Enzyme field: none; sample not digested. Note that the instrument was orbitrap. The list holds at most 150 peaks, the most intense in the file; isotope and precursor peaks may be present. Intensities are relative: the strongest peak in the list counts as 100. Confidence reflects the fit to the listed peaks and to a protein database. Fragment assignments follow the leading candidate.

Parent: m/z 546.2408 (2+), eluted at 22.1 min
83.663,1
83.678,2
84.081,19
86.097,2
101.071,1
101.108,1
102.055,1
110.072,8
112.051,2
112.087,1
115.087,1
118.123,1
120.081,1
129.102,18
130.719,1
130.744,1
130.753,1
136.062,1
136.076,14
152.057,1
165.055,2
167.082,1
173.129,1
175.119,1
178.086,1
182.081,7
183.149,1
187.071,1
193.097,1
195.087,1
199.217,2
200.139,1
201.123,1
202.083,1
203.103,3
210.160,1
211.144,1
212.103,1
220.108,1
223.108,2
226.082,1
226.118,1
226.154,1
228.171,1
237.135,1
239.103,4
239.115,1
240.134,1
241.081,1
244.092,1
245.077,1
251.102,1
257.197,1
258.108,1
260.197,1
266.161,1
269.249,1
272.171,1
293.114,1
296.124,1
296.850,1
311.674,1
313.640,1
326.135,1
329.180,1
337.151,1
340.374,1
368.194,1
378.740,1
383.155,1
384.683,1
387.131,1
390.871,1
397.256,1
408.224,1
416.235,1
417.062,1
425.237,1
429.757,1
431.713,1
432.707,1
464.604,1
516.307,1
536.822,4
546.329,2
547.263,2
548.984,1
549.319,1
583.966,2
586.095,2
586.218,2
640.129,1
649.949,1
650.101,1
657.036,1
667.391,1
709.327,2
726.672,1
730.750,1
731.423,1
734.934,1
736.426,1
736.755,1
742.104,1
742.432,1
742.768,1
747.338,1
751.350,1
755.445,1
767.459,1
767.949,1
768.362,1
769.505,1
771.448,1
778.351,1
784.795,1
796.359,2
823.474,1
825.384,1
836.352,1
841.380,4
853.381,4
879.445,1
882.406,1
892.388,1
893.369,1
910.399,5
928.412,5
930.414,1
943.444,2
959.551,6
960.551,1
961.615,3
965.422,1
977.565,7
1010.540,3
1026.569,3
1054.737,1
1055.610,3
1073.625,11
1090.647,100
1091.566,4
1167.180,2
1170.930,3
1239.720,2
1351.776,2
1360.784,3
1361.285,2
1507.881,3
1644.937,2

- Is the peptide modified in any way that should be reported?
  Negative.

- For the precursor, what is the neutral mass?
  1090.467 Da. Working: subtract the proton mass 1.00728 from the m/z, then multiply by 2.

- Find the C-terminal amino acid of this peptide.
  Y, tyrosine.

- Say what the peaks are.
  101.071 imm. Q, 112.087 imm. R-NH3, 136.076 imm. Y, 182.081 y1, 223.108 a2, 239.103 y2, 251.102 b2, 296.124 y3, 383.155 y4, 709.327 b6, 768.362 a7, 778.351 b7-H2O, 796.359 b7, 825.384 a8, 836.352 b8-NH3, 841.380 y8, 853.381 b8, 882.406 a9, 892.388 b9-H2O, 893.369 b9-NH3, 910.399 b9, 928.412 y9

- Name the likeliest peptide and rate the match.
  #1 YSSRSQSGGY, confident